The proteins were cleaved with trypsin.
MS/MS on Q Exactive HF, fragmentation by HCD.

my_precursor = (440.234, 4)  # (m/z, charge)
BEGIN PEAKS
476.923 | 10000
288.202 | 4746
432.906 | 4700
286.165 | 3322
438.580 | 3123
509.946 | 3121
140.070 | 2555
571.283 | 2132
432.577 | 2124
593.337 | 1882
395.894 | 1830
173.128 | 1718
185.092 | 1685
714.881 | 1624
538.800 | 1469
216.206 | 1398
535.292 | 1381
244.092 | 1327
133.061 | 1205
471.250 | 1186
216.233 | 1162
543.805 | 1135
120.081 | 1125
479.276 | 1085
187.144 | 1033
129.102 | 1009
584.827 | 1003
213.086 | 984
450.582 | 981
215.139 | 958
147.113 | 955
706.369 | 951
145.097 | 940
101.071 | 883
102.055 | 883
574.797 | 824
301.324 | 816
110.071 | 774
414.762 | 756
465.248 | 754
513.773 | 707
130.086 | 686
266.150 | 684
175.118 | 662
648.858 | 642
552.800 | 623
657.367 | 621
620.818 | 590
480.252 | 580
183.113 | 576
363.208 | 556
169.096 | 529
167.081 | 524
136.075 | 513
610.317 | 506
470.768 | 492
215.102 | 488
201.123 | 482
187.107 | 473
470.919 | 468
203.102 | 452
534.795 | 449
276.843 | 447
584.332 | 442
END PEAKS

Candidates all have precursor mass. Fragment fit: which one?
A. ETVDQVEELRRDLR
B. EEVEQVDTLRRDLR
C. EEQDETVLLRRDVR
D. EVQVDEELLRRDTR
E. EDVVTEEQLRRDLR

Answer A: ETVDQVEELRRDLR. How many b and y ions does each candidate match? 12 for A, 4 for B, 1 for C, 2 for D and 4 for E.

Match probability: 99%
Peak annotations: 175.118 y1 +R, 288.202 y2 +L, 414.762 y6(2+), 276.843 y6(3+), 543.805 y8(2+) +EE, 593.337 y9(2+) +V, 395.894 y9(3+), 657.367 y10(2+) +Q, 438.580 y10(3+), 714.881 y11(2+) +D, 476.923 y11(3+), 509.946 y12(3+) +V, 470.768 y7-NH3(2+), 534.795 y8-H2O(2+), 535.292 y8-NH3(2+), 584.332 y9-H2O(2+), 584.827 y9-NH3(2+), 648.858 y10-NH3(2+), 706.369 y11-NH3(2+), 213.086 b2-H2O, 102.055 a1, 203.102 a2, 173.128 int(TV-CO), 183.113 int(TV-H2O), 187.107 int(VD-CO), 201.123 int(TV), 215.102 int(VD), 244.092 int(DQ), 101.071 imm Q